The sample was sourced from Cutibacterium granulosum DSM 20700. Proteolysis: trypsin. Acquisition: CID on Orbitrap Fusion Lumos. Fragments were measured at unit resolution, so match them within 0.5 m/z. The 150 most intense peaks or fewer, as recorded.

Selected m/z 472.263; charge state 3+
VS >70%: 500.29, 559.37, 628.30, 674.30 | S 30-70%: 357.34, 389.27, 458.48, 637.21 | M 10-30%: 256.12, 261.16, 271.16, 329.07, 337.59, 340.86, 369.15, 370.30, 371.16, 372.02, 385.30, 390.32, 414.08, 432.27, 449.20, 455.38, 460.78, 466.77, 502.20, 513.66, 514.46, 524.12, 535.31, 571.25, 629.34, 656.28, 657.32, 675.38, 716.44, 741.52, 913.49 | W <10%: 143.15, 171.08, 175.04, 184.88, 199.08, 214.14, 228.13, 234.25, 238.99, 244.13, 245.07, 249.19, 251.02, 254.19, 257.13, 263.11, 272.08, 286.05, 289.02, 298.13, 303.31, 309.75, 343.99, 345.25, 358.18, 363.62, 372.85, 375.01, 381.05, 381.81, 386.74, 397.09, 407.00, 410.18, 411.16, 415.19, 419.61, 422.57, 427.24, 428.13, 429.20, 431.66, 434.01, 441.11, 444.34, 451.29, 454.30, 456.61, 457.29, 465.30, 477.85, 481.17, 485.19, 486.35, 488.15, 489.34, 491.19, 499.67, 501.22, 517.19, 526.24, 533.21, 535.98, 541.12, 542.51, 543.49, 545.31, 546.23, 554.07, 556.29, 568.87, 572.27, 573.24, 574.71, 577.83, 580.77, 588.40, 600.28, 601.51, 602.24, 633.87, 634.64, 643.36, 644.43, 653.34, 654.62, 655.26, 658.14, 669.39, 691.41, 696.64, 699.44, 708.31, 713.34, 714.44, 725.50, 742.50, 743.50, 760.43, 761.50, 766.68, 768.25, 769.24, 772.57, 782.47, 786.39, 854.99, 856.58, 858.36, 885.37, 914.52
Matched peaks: y2 +NK at 261.16 | y3 +Q at 389.27 | y4 +I at 502.20 | y5 +G at 559.37 | y6 +D at 674.30 | y9(2+) +AGI at 458.48 | y11(2+) +LM at 580.77 | y12(2+) +I at 637.21 | b2 +AA at 143.15 | b3 +I at 256.12 | b4 +L at 369.15 | b5 +M at 500.29 | b7 +AG at 628.30 | b8 +I at 741.52 | b9 +D at 856.58 | b10 +G at 913.49 | b11(2+) +I at 513.66 | y6-18 at 656.28 | y6-17 at 657.32 | y7-18(2+) at 385.30 | b8(2+) or y3-18 at 371.16 | b6 or y11-18(2+) at 571.25 | y3 M+1 at 390.32 | b5 M+1 at 501.22 | b7 M+1 at 629.34 | y6-17 M+1 at 658.14 | y6 M+1 at 675.38 | b8 M+1 at 742.50 | b10 M+1 at 914.52
Match: AAILMAGIDGIQNK 99%
Mods: none
Monoisotopic mass: 1413.7650 Da
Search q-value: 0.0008
Protein: Glutamine synthetase (H641_07422, U1F9V5)
Protein positions: 377-390
Organism: Cutibacterium granulosum
Measured neutral mass: 1413.767 Da
Specificity: one end was not made by the enzyme